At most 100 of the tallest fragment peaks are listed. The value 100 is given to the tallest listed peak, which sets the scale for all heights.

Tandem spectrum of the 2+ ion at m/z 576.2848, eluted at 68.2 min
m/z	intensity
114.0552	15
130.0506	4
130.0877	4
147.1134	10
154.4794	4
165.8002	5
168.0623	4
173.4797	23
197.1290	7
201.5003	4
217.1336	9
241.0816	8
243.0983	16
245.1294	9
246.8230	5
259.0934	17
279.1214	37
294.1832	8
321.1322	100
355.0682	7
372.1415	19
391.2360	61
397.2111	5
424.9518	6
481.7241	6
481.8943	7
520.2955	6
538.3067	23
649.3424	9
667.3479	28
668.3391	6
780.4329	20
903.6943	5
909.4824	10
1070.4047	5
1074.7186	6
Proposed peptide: (+42.01)-AEEIEFPFK
Match confidence: 99%
PTMs: acetylation on the N-terminus; Matched intensity: 53%; Backbone bonds with an ion: 8 of 8; From protein: KY-like immunoglobulin-like domain-containing protein (MEDL_33172, A0A8S3SFF4); Protein positions: 2-10; Observed mass: 1150.555 Da; Residues whose order the peaks leave open: none
Peak labels: 391.2360 = y3, 667.3479 = y5, 538.3067 = y4, 780.4329 = y6, 372.1415 = b3, 259.0934 = int. EE, 243.0983 = b2, 114.0552 = b1, 147.1134 = y1, 909.4824 = y7, 217.1336 = int. FP-CO, 649.3424 = y5-H2O, 245.1294 = int. FP, 294.1832 = y2, 241.0816 = int. EE-H2O, 520.2955 = y4-H2O, 130.0877 = y1-NH3

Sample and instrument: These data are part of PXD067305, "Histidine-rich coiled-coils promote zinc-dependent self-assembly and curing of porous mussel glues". Material from Mytilus edulis was analysed. Proteolysis was carried out with trypsin. The data come from Orbitrap Fusion.